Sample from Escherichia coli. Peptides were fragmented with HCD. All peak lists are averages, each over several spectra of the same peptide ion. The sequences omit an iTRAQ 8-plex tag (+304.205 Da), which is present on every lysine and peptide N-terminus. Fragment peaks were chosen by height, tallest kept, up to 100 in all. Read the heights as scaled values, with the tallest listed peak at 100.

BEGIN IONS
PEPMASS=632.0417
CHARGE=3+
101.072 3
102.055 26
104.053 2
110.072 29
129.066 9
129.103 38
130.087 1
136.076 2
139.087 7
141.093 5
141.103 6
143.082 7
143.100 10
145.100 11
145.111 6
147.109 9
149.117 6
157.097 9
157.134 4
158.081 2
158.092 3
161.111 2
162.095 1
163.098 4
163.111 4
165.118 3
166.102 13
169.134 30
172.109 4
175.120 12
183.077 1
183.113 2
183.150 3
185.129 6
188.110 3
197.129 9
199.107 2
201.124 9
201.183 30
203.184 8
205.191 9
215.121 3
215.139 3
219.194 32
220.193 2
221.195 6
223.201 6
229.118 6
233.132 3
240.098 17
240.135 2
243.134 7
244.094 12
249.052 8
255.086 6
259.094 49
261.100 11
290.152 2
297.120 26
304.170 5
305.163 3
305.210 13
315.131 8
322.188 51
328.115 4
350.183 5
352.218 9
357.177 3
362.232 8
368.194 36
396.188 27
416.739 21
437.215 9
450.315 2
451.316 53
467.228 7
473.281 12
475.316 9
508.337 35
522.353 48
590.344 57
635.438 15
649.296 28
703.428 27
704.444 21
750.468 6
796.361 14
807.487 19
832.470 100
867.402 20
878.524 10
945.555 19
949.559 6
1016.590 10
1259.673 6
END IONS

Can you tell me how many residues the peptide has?
It contains 13 residues.

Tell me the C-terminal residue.
K (lysine).

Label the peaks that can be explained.
451.316 = y(1) +K, 522.353 = y(2) +A, 635.438 = y(3) +L, 750.468 = y(4) +D, 807.487 = y(5) +G, 878.524 = y(6) +A, 949.559 = y(7) +A, 362.232 = b(1) +G, 475.316 = b(2) +L, 590.344 = b(3) +D, 703.428 = b(4) +I, 832.470 = b(5) +E, 945.555 = b(6) +L, 1016.590 = b(7) +A, 1259.673 = b(10) +AGD, 244.094 = internal AGD, 315.131 = internal AAGD, 357.177 = internal AGDL, 102.055 = imm E, 305.210 = tag ion

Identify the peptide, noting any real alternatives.
* GLDIELAAGDLAK: 99%

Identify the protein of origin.
Cys-tRNA(Pro)/Cys-tRNA(Cys) deacylase YbaK (ybaK, P0AAR3), residues 134 to 146.

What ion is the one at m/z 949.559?
At m/z 949.559 the ion is y(7), which denotes the last 7 residues (AAGDLAK), charge 1+.